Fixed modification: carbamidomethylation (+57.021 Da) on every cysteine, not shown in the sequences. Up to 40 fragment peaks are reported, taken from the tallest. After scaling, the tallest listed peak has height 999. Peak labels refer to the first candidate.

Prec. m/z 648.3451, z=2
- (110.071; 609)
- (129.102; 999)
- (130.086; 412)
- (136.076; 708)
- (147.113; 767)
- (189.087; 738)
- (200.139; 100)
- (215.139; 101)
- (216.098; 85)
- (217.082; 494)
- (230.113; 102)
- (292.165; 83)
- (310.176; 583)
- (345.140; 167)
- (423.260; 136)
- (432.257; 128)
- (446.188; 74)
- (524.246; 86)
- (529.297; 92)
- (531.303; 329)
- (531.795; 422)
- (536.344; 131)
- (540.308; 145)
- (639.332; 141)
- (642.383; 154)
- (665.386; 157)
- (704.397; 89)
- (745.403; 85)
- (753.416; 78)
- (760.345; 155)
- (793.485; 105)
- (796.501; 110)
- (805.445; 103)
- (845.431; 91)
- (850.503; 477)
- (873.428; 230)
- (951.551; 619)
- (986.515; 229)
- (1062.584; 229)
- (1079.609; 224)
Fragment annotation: y_1-18 129.102; y_1-17 130.086; Y immonium 136.076; y_1 147.113; a_2 189.087; b_2 217.082; int. QT 230.113; y_2-18 292.165; y_2 310.176; b_3 345.140; y_3 423.260; b_4 446.188; y_9-18(2+) 531.303; y_9-17(2+) 531.795; y_4 536.344; y_9(2+) 540.308; y_5 665.386; b_7 760.345; y_6 793.485; a_8 845.431; y_7 850.503; b_8 873.428; y_8 951.551; b_9 986.515; y_9-17 1062.584; y_9 1079.609
Best candidate: SEQTGKELLYK
Confidence: 99%
Modified residues: none
Molecular formula: C57H94N14O20
Explained intensity: 82%
Bond coverage: 9 of 10
From protein: ATP-citrate synthase (ACLY, P53396)
Protein positions: 7-17
Species: Homo sapiens
Residues whose order the peaks leave open: S1-E2

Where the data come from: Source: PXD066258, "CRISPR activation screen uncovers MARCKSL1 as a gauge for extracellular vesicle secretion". The sample originates from Homo sapiens. The study asks how cells balance plasma membrane budding and late endosome fusion in extracellular vesicle release, following up a CRISPRa screen that identified MARCKSL1 as a regulator of CD63 surface display. These runs are gel bands from TurboID proximity biotinylation pull-downs used to find MARCKSL1 interaction partners in human cells. The peptides come from proteins digested with trypsin. Precursors were fragmented using HCD.